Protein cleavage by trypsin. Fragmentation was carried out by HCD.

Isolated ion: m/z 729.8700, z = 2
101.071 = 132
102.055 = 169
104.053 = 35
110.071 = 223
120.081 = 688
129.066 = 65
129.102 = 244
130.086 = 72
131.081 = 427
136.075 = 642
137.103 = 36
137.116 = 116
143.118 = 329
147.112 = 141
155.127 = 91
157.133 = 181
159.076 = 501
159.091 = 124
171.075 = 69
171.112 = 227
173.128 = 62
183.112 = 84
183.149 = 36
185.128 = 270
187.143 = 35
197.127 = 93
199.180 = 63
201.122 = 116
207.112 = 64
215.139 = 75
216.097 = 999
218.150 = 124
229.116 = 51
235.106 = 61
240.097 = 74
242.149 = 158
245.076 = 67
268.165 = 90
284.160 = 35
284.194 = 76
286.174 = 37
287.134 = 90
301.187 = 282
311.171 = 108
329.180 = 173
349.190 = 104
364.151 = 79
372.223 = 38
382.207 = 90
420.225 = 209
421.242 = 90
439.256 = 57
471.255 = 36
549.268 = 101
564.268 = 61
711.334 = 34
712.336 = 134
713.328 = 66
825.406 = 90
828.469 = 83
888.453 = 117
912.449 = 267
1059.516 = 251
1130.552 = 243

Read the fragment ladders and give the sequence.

With m/z 729.8700 and charge 2+, the precursor has a neutral mass of 1457.725 Da.

y series | from C-terminus | start H2O + H+ (19.018):
y1 147.112: +128.094 = K
y2 218.150: +71.038 = A
y3 349.190: +131.040 = M
y4 420.225: +71.035 = A
y5 549.268: +129.043 = possibly E
y6 712.336: +163.068 = Y
y7 825.406: +113.070 = L/I
y8 912.449: +87.043 = S
y9 1059.516: +147.067 = F
y10 1130.552: +71.036 = A
Interval from the last y ion to the full peptide (MH+): 328.18 = a gap of unknown composition

b series, read from the N-terminus, starting from a proton (1.007):
b2 159.076: +158.069 = a gap that may be A + S, or G + T (this step gives no order)
b3 216.097: +57.021 = G
b4 329.180: +113.083 = L/I

Partial sequence: {158.069}GLAFSLY{129.043}AMAK. L stands for leucine or isoleucine, which have the same mass.

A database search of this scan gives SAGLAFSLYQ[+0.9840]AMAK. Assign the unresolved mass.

Gap 158.069 -> SA (158.069)
Gap 129.043 -> Q[+0.9840] (129.043)
Whole peptide: calculated 1457.722 Da, measured 1457.725.

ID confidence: very strong
What each peak is: 147.112: y1 +K; 218.150: y2 +A; 349.190: y3 +M; 420.225: y4 +A; 549.268: y5 +Q[+0.9840]; 712.336: y6 +Y; 825.406: y7 +L; 912.449: y8 +S; 1059.516: y9 +F; 1130.552: y10 +A; 159.076: b2 +SA; 216.097: b3 +G; 329.180: b4 +L; 129.102: y1-18; 130.086: y1-17; 201.122: y2-17; 311.171: b4-18; 382.207: b5-18; 131.081: a2; 301.187: a4; 101.071: internal AG-28; 129.066: internal AG; 143.118: internal GL-28; 157.133: internal LA-28; 171.112: internal GL; 185.128: internal LA; 207.112: internal FS-28; 235.106: internal FS; 242.149: internal AGL; 364.151: internal YQ[+0.9840]A; 104.053: imm(M); 120.081: imm(F); 136.075: imm(Y)